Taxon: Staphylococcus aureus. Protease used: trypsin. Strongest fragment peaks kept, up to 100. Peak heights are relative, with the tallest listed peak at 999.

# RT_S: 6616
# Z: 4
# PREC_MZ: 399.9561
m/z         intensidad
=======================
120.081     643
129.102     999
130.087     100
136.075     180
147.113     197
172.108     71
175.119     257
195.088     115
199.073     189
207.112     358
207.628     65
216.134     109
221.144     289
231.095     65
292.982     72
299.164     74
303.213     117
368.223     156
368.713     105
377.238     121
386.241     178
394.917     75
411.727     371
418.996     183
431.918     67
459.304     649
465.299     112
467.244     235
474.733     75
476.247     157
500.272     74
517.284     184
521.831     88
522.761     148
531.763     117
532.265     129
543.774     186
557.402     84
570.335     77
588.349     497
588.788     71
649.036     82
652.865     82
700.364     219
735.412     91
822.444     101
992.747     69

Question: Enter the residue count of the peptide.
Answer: The peptide has 14 residues.

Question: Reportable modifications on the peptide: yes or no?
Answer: No reportable modification.

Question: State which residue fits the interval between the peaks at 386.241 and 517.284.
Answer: The gap equals 131.043 and corresponds to methionine (M), which has a residue mass of 131.040.

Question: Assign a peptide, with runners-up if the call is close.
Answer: GSKLMEESFEGVKR
How sure: high, 99%
Could also be: -

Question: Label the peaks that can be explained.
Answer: y4 459.30; imm F 120.08; y5 588.35; y7²⁺ 411.73; y1 175.12; y8-H2O²⁺ 467.24; b5 517.28; b4 386.24; y8²⁺ 476.25; b4-H2O 368.22; y9-NH3²⁺ 532.27; y9-H2O²⁺ 531.76; y2 303.21; int. SK 216.13; y7 822.44; y6 735.41; y5-H2O 570.34

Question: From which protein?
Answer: Type II NADH:quinone oxidoreductase (SAV0941, Q99VE0), residues 267 to 280.

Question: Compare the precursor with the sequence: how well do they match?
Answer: The expected m/z is 399.9567, making the error -1.5 ppm.